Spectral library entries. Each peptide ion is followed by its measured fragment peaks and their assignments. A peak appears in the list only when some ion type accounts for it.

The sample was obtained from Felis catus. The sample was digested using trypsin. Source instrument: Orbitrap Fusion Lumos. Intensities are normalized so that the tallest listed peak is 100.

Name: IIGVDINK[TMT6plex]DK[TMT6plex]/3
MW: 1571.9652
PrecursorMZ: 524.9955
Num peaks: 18
199.180 20 a(2)
227.175 5 b(2)
230.170 8 intact tag
272.123 2 int. GVD
284.196 3 b(3)
376.275 10 y(1)
424.782 3 y(3)++
481.804 9 y(4)++
491.302 3 y(2)
538.346 18 y(5)++
595.859 27 y(6)++
645.392 8 y(7)++
664.897 1 y(8)-H2O++
665.392 2 y(8)-NH3++
673.904 100 y(8)++
700.420 1 int. DINK[TMT6plex]
730.445 13 y(9)++
962.601 2 y(4)
Estimated confidence: 0.99

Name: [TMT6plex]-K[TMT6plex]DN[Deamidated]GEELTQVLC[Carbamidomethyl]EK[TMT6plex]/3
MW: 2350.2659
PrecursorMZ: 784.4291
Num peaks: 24
230.170 39 intact tag
351.731 17 b(2)++
376.275 27 y(1)
409.244 100 b(3)++
494.274 5 y(6)-H2O++
502.277 11 b(5)++
505.319 16 y(2)
566.797 22 b(6)++
623.339 12 b(7)++
664.859 17 b(8)-H2O++
665.350 50 y(3)
673.863 18 b(8)++
702.454 9 b(2)
728.887 21 b(9)-H2O++
737.893 42 b(9)++
778.432 53 y(4)
778.753 11 parent-NH3+++
787.426 20 b(10)++
817.478 13 b(3)
877.495 10 y(5)
1005.561 10 y(6)
1106.610 7 y(7)
1245.674 6 b(7)
1534.794 13 y(11)
Estimated confidence: 0.99

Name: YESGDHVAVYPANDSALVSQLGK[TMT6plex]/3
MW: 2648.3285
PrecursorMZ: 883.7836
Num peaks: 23
110.071 14 Imm-H
136.075 12 Imm-Y
141.102 9 int. PA-CO
169.097 9 int. PA
216.097 8 int. SQ
230.169 36 intact tag
283.139 11 int. PAN
376.275 29 y(1)
398.166 25 int. PAND
433.297 100 y(2)
485.196 6 int. PANDS
546.380 46 y(3)
657.412 8 y(4)-NH3
674.440 15 y(4)
689.251 8 b(6)
761.470 68 y(5)
788.318 14 b(7)
859.356 27 b(8)
860.538 26 y(6)
958.423 30 b(9)
973.625 9 y(7)
1121.487 49 b(10)
1289.572 8 b(12)
Estimated confidence: 0.99

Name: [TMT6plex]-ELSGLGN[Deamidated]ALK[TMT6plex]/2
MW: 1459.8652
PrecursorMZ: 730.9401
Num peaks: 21
230.170 100 intact tag
331.217 30 a(1)
359.212 54 b(1)
376.275 74 y(1)
444.301 11 a(2)
472.296 39 b(2)
489.359 15 y(2)
559.329 17 b(3)
560.396 77 y(3)
588.354 10 a(4)
616.348 28 b(4)
675.416 11 y(4)
721.936 19 parent-H2O++
786.453 47 b(6)
845.518 11 y(6)
901.480 87 b(7)
902.550 18 y(7)
972.519 29 b(8)
989.580 46 y(8)
1085.597 21 b(9)
1102.659 27 y(9)
Estimated confidence: 0.99